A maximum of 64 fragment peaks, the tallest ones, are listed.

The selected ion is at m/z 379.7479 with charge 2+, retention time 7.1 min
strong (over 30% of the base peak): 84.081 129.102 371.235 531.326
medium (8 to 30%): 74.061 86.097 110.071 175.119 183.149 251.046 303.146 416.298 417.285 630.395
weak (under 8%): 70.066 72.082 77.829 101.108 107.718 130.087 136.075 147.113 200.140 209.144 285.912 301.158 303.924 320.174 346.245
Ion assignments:
y1 +K	147.113
y6	630.395
b2 +KA	200.140
y1-H2O	129.102
y1-NH3	130.087
a1	101.108
parent-NH3 2+	371.235
V immonium	72.082
K-NH3 immonium	84.081
Top hit: KAAKNVK 0.35; or KAAAAAKK 0.25
The fragments do not clearly separate these candidates.
Observed mass: 757.481 Da

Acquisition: This one is from Nasonia vitripennis. Proteolysis: trypsin. Instrument of acquisition: Q Exactive HF.